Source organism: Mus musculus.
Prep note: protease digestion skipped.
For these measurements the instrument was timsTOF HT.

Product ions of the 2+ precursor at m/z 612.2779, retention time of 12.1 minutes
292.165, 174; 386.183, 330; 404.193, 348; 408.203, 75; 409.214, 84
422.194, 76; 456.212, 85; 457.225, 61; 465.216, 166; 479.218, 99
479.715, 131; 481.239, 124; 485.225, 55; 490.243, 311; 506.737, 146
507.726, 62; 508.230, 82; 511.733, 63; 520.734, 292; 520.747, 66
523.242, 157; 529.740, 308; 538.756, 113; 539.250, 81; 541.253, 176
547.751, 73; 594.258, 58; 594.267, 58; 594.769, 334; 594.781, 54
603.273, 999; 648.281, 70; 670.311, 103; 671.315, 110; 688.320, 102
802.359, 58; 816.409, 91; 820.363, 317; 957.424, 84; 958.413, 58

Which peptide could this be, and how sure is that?
EDYKFHHTF, confident

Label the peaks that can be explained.
292.165 (internal YK); 386.183 (y3-H2O); 404.193 (y3); 422.194 (internal FHH); 479.218 (b7++); 481.239 (y7-H2O++); 490.243 (y7++); 520.734 (b8-H2O++); 523.242 (y4-H2O); 529.740 (b8++); 538.756 (y8-H2O++); 539.250 (y8-NH3++); 541.253 (y4); 547.751 (y8++); 603.273 (precursor-H2O++); 670.311 (y5-H2O); 688.320 (y5); 802.359 (b6-H2O); 816.409 (y6); 820.363 (b6); 957.424 (b7)